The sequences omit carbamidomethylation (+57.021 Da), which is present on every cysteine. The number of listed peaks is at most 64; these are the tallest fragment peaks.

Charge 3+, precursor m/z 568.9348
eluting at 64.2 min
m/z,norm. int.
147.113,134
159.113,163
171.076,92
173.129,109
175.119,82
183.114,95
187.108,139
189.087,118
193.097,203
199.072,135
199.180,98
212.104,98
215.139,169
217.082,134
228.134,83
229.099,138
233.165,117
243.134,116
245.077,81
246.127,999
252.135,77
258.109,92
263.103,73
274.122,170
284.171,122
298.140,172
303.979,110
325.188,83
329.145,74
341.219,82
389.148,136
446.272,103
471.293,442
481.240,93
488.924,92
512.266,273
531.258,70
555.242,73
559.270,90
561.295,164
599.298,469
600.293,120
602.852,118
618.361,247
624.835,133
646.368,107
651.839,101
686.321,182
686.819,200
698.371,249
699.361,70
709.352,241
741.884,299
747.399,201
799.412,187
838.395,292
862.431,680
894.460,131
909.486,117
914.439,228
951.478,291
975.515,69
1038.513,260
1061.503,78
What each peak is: y1 +K = 147.11; y2 +H = 284.17; y4 +PM = 512.27; y5 +S = 599.30; y6 +V = 698.37; y7 +T = 799.41; y8 +D = 914.44; y9 +F = 1061.50; y9^2 = 531.26; b2 +ES = 217.08; y12-H2O^2 = 686.32; y12-NH3^2 = 686.82; b2-H2O = 199.07; b3-H2O = 298.14; b5-H2O = 555.24; a2 = 189.09; internal QEA = 329.15
Ranked matches:
1) ESVQEAFDTVSPMHK	very high, 99%
Theoretical neutral mass: 1703.7825 Da
Cleavages seen: 9 of 14
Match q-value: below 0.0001
Source protein: Microtubule-associated protein (MAP2, F1MEW3)
Position in protein: 768-782
Taxon: Bos taurus
Neutral mass: 1703.783 Da

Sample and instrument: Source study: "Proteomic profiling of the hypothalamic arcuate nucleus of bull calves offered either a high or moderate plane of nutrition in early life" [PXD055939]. The sample was obtained from Bos taurus. Recorded for this sample: material: hypothalamic arcuate nucleus. For digestion, trypsin was used. Data were collected with HCD fragmentation on Q Exactive HF.